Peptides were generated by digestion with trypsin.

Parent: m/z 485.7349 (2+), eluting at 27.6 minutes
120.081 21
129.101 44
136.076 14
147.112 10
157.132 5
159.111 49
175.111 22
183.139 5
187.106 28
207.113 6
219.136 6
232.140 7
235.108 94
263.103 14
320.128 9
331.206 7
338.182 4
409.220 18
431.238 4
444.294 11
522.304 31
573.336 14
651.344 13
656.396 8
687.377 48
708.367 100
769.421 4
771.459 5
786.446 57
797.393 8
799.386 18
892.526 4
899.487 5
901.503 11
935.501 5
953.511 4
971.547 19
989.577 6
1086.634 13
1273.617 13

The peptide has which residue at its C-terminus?
Arginine (R)

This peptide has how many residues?
It contains 8 residues.

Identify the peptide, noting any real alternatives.
DFGEIAYR, 0.99

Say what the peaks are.
y2 at 338.182, y3 at 409.220, y4 at 522.304, y5 at 651.344, y6 at 708.367, b2 at 263.103, b3 at 320.128, a2 at 235.108, imm F at 120.081, imm Y at 136.076

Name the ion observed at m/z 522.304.
That's y4 at m/z 522.304, in other words the last 4 residues (IAYR), charge 1+.